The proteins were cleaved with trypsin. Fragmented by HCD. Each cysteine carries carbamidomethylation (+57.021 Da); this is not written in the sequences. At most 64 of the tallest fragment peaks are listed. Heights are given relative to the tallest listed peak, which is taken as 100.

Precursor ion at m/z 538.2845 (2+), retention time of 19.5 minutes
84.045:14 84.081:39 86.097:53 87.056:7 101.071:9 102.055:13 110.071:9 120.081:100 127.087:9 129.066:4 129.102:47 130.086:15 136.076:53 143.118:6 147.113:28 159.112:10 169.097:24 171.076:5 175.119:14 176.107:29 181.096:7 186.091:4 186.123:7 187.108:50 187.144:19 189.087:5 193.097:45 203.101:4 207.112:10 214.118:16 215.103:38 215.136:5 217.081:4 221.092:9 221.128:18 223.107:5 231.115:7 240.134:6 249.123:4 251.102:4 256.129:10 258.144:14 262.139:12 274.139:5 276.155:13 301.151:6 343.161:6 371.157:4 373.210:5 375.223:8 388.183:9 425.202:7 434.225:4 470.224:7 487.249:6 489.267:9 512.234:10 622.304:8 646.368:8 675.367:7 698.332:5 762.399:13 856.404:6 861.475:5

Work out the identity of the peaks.
147.113 [y1], 276.155 [y2], 375.223 [y3], 489.267 [y4], 675.367 [y6], 762.399 [y7], 861.475 [y8], 215.103 [b2], 129.102 [y1-H2O], 130.086 [y1-NH3], 258.144 [y2-H2O], 470.224 [b5-H2O], 187.108 [a2], 256.129 [int(VSS-H2O)], 274.139 [int(VSS)], 301.151 [int(SVN)], 343.161 [int(NVE)], 373.210 [int(VSSV)], 388.183 [int(SSVN)], 84.045 [immonium E-H2O], 84.081 [immonium K-NH3], 87.056 [immonium N], 102.055 [immonium E]

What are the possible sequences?
VDVSSVNVEK
Match confidence: 99%

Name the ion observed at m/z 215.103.
m/z 215.103, ion b2, the first 2 residues (VD), charge 1+.